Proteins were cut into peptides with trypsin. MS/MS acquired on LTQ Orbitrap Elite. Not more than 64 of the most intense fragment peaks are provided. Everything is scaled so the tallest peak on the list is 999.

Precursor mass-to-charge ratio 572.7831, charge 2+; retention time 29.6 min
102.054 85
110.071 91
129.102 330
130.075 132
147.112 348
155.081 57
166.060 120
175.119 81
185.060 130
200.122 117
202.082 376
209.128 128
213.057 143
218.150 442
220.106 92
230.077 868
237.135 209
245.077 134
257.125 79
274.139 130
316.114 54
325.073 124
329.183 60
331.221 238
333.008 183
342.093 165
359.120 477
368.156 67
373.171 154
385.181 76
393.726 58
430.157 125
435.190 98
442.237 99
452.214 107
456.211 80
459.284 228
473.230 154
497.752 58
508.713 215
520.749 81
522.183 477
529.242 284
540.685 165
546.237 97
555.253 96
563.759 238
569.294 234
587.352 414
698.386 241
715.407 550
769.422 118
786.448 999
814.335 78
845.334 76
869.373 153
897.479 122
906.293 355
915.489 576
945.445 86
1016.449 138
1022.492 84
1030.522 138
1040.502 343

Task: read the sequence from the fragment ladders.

The precursor is at m/z 572.7831, its charge is 2+, and its neutral mass is 1143.552 Da.

y series from the C-terminal end, starting value H2O + H+ (19.018):
y1 147.112: +128.094 = K
y2 218.150: +71.038 = A
y(n) 587.352: +369.202 = a stretch of undetermined residues
y(n) 715.407: +128.055 = Q
y(n) 786.448: +71.041 = A
y(n) 915.489: +129.041 = E
y(n) 1030.522: +115.033 = D
Between the last y ion and the whole peptide (MH+): 114.04 = N

Beginning at a proton (1.007), read the b ions from the N-terminus:
b2 230.077: +229.070 = a gap, perhaps D + N
b3 359.120: +129.043 = E
b4 430.157: +71.037 = A
b(n) 814.335: +384.178 = a stretch of undetermined residues
Whole peptide (MH+, less water) minus the last b ion: 312.21 = perhaps R + R

Between the cleavages of b 814.335 and y 587.352, by the precursor mass: 256.12 = perhaps Q + Q
Between the cleavages of b 814.335 and y 218.150, by the precursor mass: 113.08 = L/I

Result: NDEAQ<gap 256.12>LAK, incomplete where a mass is shown. L is written for L/I.

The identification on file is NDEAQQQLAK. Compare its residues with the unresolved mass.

The gap of 256.12 is QQ, calculated 256.117.
Calculated mass 1143.552 Da; observed 1143.552 Da.

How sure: almost certain, 99%
Marked peaks: 147.112 -> y1 +K | 218.150 -> y2 +A | 587.352 -> y5 +QQL | 715.407 -> y6 +Q | 786.448 -> y7 +A | 393.726 -> y7²⁺ | 915.489 -> y8 +E | 1030.522 -> y9 +D | 230.077 -> b2 +ND | 359.120 -> b3 +E | 430.157 -> b4 +A | 814.335 -> b7 +QQQ | 129.102 -> y1-H2O | 698.386 -> y6-NH3 | 769.422 -> y7-NH3 | 897.479 -> y8-H2O | 342.093 -> b3-NH3 | 202.082 -> a2 | 245.077 -> internal DE | 257.125 -> internal QQ | 316.114 -> internal DEA | 385.181 -> internal QQQ | 102.054 -> imm E